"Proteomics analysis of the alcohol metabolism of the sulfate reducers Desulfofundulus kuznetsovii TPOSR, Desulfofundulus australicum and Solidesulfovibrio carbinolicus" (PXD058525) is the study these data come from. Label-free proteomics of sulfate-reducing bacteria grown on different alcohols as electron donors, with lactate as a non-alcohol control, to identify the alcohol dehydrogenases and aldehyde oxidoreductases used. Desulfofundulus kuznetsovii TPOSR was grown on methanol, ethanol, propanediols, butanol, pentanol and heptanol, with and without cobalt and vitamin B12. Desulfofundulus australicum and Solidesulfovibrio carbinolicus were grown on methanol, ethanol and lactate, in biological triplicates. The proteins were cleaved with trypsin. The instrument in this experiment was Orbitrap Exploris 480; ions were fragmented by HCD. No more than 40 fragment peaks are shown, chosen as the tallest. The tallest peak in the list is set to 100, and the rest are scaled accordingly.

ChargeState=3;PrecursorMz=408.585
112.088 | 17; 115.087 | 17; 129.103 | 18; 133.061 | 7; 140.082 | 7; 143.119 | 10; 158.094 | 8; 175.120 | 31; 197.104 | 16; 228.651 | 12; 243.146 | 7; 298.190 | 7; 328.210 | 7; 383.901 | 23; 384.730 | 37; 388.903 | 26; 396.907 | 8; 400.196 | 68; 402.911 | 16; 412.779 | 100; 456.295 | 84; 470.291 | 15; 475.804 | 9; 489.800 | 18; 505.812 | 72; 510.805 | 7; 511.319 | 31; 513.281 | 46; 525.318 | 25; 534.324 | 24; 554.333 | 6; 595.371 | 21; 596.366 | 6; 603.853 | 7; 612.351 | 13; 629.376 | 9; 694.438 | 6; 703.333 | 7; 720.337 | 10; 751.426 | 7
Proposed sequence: GRADLVRPLAR
Conf.: secure, 99%
PTMs: none
Molecular formula: C52H94N20O14
Matched intensity: 71%
Bonds covered: 8 of 10
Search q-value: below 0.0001
Protein: (Fe-S)-binding protein (C3Y92_12620, A0A4P6HLF2)
Location: 50-60
Residues whose order the peaks leave open: G1-R2, P8-L9
Peak annotations: 412.779: y7++, 456.295: y4+, 505.812: y9++, 400.196: b4+, 513.281: b5+, 384.730: b7++, 175.120: y1+, 525.318: b10++, 595.371: y5-NH3+, 489.800: b9++, 112.088: imm R-NH3, 197.104: b2-NH3+, 402.911: prec-NH3+++, 470.291: y8++, 612.351: b6+, 228.651: y4++, 158.094: y1-NH3+, 298.190: y5-NH3++, 751.426: b7-NH3+, 694.438: y6-NH3+